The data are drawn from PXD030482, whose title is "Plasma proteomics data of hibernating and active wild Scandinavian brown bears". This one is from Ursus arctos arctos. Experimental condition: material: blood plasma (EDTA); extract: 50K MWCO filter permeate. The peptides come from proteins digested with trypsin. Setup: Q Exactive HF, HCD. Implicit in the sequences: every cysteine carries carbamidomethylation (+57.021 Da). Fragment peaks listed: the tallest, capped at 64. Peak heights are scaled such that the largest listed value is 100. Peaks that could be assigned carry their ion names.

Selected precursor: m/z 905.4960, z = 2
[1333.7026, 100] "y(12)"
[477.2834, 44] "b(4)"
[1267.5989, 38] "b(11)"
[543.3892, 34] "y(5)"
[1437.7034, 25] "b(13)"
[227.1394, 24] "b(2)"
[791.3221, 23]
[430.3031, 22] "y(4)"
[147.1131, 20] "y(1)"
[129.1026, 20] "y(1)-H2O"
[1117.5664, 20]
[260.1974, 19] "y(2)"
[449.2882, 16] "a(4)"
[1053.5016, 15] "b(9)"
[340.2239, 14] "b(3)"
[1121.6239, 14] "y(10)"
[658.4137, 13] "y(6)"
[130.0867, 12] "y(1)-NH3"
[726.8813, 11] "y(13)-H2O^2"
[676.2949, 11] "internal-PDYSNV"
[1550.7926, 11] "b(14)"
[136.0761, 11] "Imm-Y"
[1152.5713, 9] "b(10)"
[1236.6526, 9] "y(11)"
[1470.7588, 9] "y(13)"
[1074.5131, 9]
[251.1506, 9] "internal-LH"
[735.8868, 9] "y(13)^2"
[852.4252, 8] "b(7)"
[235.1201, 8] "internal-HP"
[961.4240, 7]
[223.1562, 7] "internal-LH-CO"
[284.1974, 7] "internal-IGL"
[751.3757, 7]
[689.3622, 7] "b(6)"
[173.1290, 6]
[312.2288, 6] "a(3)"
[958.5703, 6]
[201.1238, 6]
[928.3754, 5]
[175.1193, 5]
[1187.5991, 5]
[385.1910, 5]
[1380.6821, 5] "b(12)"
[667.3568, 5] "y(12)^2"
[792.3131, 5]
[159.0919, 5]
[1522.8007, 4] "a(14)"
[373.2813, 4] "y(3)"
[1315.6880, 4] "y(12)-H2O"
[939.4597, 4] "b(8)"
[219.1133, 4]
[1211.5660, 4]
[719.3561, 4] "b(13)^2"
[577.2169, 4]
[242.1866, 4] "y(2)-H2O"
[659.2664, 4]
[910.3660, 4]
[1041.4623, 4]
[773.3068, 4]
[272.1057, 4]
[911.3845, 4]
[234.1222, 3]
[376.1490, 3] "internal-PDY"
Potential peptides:
  [+27.9949]-VVLHPDYSNVDIGLIK: likely
Measured neutral mass: 1808.977 Da